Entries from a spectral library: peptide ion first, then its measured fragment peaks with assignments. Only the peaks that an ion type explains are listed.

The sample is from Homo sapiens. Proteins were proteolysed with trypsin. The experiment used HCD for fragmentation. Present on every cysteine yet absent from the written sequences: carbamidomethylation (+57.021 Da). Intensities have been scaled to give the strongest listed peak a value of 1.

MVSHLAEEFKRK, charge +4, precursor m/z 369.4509
- 102.055 | 0.22 (imm E)
- 104.053 | 0.35 (imm M)
- 110.071 | 0.29 (imm H)
- 120.081 | 0.20 (imm F)
- 129.102 | 1.00 (y1-H2O)
- 130.086 | 0.24 (y1-NH3)
- 147.112 | 0.29 (y1)
- 157.133 | 0.06 (LA-CO internal)
- 185.127 | 0.07 (LA internal)
- 197.102 | 0.07 (SH-CO internal)
- 203.121 | 0.09 (a2)
- 213.102 | 0.14 (b2-H2O)
- 225.098 | 0.19 (SH internal)
- 289.691 | 0.23 (y4^2+)
- 303.214 | 0.10 (y2)
- 338.180 | 0.07 (SHL internal)
- 345.207 | 0.06 (y5-H2O^2+)
- 386.551 | 0.15 (y9^3+)
- 409.728 | 0.05 (y6-H2O^2+)
- 415.560 | 0.19 (y10^3+)
- 418.734 | 0.06 (y6^2+)
- 431.306 | 0.08 (y3)
- 448.582 | 0.05 (y11^3+)
- 454.252 | 0.19 (y7^2+)
- 510.794 | 0.19 (y8^2+)
- 578.375 | 0.08 (y4)
- 579.316 | 0.10 (y9^2+)
- 622.842 | 0.10 (y10^2+)
- 707.413 | 0.05 (y5)
- 836.452 | 0.06 (y6)
- 907.494 | 0.07 (y7)
Assignment confidence: 99%

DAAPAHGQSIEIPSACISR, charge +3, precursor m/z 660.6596
- 101.071 | 0.03 (imm Q)
- 102.055 | 0.09 (imm E)
- 110.072 | 0.05 (imm H)
- 159.077 | 0.07 (a2)
- 175.119 | 0.04 (y1)
- 185.092 | 0.05 (PS internal)
- 187.071 | 0.11 (b2)
- 240.098 | 0.08 (b3-H2O)
- 256.129 | 0.05 (PSA internal)
- 258.108 | 0.05 (b3)
- 395.697 | 0.45 (y7^2+)
- 535.266 | 0.05 (y4)
- 539.252 | 0.07 (b11^2+)
- 606.303 | 0.07 (y5)
- 693.335 | 0.14 (y6)
- 748.338 | 0.04 (b8)
- 790.388 | 1.00 (y7)
- 817.358 | 0.05 (b9-H2O)
- 835.372 | 0.08 (b9)
- 861.934 | 0.04 (y16^2+)
- 903.472 | 0.06 (y8)
- 930.443 | 0.04 (b10-H2O)
- 948.454 | 0.05 (b10)
- 1032.515 | 0.07 (y9)
- 1077.496 | 0.43 (b11)
- 1190.581 | 0.12 (b12)
Assignment confidence: 99%

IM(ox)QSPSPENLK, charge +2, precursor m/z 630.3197
- 101.071 | 0.10 (imm Q)
- 129.103 | 0.16 (y1-H2O)
- 130.086 | 0.08 (y1-NH3)
- 147.113 | 0.18 (y1)
- 157.097 | 0.04 (SP-CO internal)
- 185.092 | 0.06 (SP internal)
- 197.129 | 0.18 (b2-CH4SO)
- 198.088 | 0.04 (QS-H2O internal)
- 216.099 | 0.09 (QS internal)
- 260.197 | 0.06 (y2)
- 261.127 | 0.83 (b2)
- 276.102 | 0.24 (M(ox)Q internal)
- 325.188 | 0.07 (b3-CH4SO)
- 341.147 | 0.10 (PEN internal)
- 357.214 | 0.04 (y3-NH3)
- 363.134 | 0.13 (M(ox)QS internal)
- 374.240 | 0.12 (y3)
- 389.186 | 0.16 (b3)
- 412.218 | 0.05 (b4-CH4SO)
- 454.230 | 0.04 (PENL internal)
- 458.207 | 0.04 (b4-H2O)
- 476.217 | 0.15 (b4)
- 491.256 | 0.07 (y9-H2O^2+)
- 525.234 | 0.04 (PSPEN internal)
- 541.780 | 0.05 (y10-CH4SO^2+)
- 573.779 | 0.15 (y10^2+)
- 583.306 | 0.05 (y5-NH3)
- 598.320 | 0.20 (parent-CH4SO^2+)
- 600.337 | 0.44 (y5)
- 638.312 | 0.06 (PSPENL internal)
- 687.364 | 0.07 (y6)
- 766.408 | 0.05 (y7-H2O)
- 767.399 | 0.04 (y7-NH3)
- 784.421 | 1.00 (y7)
- 871.454 | 0.43 (y8)
- 981.497 | 0.14 (y9-H2O)
- 982.490 | 0.46 (y9-NH3)
- 999.512 | 0.32 (y9)
Assignment confidence: 99%